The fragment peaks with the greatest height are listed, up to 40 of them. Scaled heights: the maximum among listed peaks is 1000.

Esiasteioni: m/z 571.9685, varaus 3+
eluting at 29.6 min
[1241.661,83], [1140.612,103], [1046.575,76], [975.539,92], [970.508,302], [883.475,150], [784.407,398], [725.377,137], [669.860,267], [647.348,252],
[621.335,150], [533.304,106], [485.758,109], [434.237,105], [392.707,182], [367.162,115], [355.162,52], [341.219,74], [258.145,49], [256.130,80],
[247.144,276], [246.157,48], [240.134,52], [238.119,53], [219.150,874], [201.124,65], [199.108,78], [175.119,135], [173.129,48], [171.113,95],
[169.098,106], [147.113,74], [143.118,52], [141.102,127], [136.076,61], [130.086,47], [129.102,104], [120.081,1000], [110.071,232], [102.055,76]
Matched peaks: F immonium 120.081, a2 219.150, y7 784.407, y9 970.508, b2 247.144, y13^2+ 669.860, y6 647.348, H immonium 110.071, y7^2+ 392.707, y12^2+ 621.335, y8 883.475, y14-H2O^2+ 725.377, y1 175.119, y9^2+ 485.758, y5 533.304, y4 434.237, y11 1140.612, internal-GL 171.113, y12 1241.661, internal-PTG 256.130, internal-PT 199.108, E immonium 102.055, internal-LS 201.124, internal-PTG-H2O 238.119, internal-GL-CO 143.118, internal-GLS-H2O 240.134, internal-GLS 258.145, y2 246.157, internal-LS-CO 173.129
Peptide: FVEPTGLSVHNVSTAR 0.99
Modified residues: none | Calculated mass: 1712.8846 Da | Precursor error: -0.5 ppm | Matched intensity: 86% | Backbone bonds with an ion: 12 of 15 | Order not fixed by the main ion series: F1-V2, G6-L7, S13-T14

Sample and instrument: The digesting enzyme was trypsin. Fragmentation was done with HCD.